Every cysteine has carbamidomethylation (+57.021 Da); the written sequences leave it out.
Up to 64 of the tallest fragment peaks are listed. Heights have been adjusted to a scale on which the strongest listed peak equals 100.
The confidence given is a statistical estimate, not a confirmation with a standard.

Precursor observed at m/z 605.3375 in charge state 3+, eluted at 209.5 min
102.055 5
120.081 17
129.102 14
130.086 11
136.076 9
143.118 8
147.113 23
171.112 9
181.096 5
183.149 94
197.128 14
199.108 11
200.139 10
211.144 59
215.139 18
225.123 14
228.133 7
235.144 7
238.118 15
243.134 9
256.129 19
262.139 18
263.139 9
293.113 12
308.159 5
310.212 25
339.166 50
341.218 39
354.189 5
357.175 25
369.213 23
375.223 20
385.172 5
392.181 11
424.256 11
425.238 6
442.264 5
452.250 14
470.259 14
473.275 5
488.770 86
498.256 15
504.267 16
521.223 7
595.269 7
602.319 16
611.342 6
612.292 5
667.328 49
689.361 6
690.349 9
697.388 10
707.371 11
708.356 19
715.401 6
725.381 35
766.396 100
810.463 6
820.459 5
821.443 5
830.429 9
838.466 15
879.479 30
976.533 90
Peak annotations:
ion	m/z
y1	147.113
y2	262.139
y3	375.223
y4	504.267
y5	667.328
y6	766.396
y7	879.479
y8	976.533
y8^2	488.770
b2	243.134
b3	357.175
b4	470.259
b7	725.381
b8	838.466
y1-18	129.102
y1-17	130.086
b2-18	225.123
b3-18	339.166
b4-18	452.250
b7-18	707.371
b7-17	708.356
b8-18	820.459
b8-17	821.443
a1	102.055
a2	215.139
a4	442.264
a7	697.388
int(GI-28)	143.118
int(GI)	171.112
int(PT-18)	181.096
int(LP-28)	183.149
int(PT)	199.108
int(LN-28)	200.139
int(LP)	211.144
int(LN)	228.133
int(VY-28)	235.144
int(PTG-18)	238.118
int(PTG)	256.129
int(VY)	263.139
int(YE)	293.113
int(PIV)	310.212
int(LNL)	341.218
int(LPTG)	369.213
int(VYE)	392.181
int(PIVY)	473.275
int(YELN(deam))	521.223
int(PIVYE)	602.319
int(PIVYEL)	715.401
imm Y	136.076
Proposed sequence: ELNLPTGIPIVYELN(deam)K, probability 0.99
Formula: C84H136N18O26 | Calculated mass: 1812.9873 Da | Bonds covered: 12 of 15 | From protein: Phosphoglycerate mutase 2 (PGAM2, P15259) | Position in protein: 207-222 | Species: Homo sapiens | Order taken from the database: E1-L2, P5-G7

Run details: In terms of species, the sample is from Homo sapiens. Recorded for this sample: material: colorectal tissue, microdissected cells (FFPE); clinical group: normal mucosa. For these spectra the fragmentation method was HCD.